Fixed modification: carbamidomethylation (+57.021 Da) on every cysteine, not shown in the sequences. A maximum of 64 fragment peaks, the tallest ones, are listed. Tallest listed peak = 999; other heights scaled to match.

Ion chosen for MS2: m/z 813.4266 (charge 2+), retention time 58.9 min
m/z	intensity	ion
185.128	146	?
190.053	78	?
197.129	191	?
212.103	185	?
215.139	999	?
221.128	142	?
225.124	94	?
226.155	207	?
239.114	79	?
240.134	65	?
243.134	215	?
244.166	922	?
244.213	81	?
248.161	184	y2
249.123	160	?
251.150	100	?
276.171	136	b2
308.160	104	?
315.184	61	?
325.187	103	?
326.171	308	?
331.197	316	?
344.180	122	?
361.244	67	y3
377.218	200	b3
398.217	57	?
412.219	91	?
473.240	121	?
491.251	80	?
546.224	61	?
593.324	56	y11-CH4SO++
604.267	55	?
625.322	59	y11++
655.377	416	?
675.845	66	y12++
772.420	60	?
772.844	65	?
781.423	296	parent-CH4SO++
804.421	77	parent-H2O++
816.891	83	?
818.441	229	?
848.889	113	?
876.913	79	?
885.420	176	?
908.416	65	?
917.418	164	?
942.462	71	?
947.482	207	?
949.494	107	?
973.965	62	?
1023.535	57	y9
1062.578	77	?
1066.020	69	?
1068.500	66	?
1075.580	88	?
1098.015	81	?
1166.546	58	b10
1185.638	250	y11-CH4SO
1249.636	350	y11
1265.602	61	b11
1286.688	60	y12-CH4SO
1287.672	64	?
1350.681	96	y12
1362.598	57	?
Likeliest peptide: KFTPEEISSM[Oxidation]VLTK [0.99]
Precursor error: +0.3 ppm
Bond coverage: 6 of 13
From protein: Heat shock protein 70, putative (EHI_052860, C4M3S5)
Species: Entamoeba histolytica
Precursor neutral mass: 1624.839 Da
Order not shown by the fragments: K1-F2, P4-E5, E6-M10, T13-K14
Looks chimeric with: EITFLHTEDM[Oxidation]EKEYPNLSPK (3+), giving b2 243.134, y2 244.166, y3 331.197, b3 344.180, b4 491.251, y6 655.377, y7 818.441, y8 947.482, y9 1075.580, b11 1362.598

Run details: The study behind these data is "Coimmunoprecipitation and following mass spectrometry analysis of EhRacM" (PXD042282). Sample: Entamoeba histolytica HM-1:IMSS. Experimental condition: strain: HM-1:IMSS; material: trophozoites; genotype: HA-EhRacM overexpression; treatment: DSP crosslinking; medium: BIS medium; extract: anti-HA co-immunoprecipitation eluate. Proteins were proteolysed with trypsin. Mass spectrometer: Orbitrap Fusion Lumos.